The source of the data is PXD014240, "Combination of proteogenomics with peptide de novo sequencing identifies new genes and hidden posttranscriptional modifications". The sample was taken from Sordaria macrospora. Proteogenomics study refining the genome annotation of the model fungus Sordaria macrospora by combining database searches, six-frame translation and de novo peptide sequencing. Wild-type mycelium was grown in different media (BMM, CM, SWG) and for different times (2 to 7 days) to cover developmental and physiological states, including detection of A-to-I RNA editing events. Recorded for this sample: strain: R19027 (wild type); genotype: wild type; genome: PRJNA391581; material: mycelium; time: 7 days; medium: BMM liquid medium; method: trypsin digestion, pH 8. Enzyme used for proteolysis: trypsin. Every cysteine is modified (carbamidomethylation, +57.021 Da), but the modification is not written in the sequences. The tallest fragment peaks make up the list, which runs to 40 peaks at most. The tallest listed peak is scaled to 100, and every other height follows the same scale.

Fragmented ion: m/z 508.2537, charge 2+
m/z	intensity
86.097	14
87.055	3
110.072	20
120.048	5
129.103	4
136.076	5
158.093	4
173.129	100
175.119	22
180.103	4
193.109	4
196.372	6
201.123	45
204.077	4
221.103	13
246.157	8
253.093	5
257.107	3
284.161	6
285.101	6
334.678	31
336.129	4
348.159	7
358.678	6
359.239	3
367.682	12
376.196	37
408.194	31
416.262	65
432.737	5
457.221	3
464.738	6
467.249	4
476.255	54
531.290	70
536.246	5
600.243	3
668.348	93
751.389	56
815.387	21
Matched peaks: 175.119 = y1 +R, 246.157 = y2 +A, 359.239 = y3 +L, 416.262 = y4 +G, 531.290 = y5 +D, 668.348 = y6 +H, 334.678 = y6²⁺, 815.387 = y7 +M(ox), 408.194 = y7²⁺, 464.738 = y8²⁺ +L, 201.123 = b2 +SL, 348.159 = b3 +M(ox), 600.243 = b5 +HD, 158.093 = y1-NH3, 751.389 = y7-CH4SO, 376.196 = y7-CH4SO²⁺, 432.737 = y8-CH4SO²⁺, 284.161 = b3-CH4SO, 536.246 = b5-CH4SO, 173.129 = a2, 476.255 = precursor-CH4SO²⁺, 253.093 = int. HD, 257.107 = int. M(ox)H-CO, 285.101 = int. M(ox)H, 86.097 = L/I immonium, 110.072 = H immonium
Interpretation: SLM(ox)HDGLAR
Certainty: 0.99
Also possible: none found
Elemental formula: C41H70N14O14S
Calculated monoisotopic mass: 1014.4917 Da
Bond coverage: 8 of 8
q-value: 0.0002
Source protein: 40S ribosomal protein S12 (SMACR_02194, A0A8S8ZUY9)
Organism: Sordaria macrospora
Measured neutral mass: 1014.493 Da
Specificity: one end was not made by the enzyme
Residues the ladder does not order: none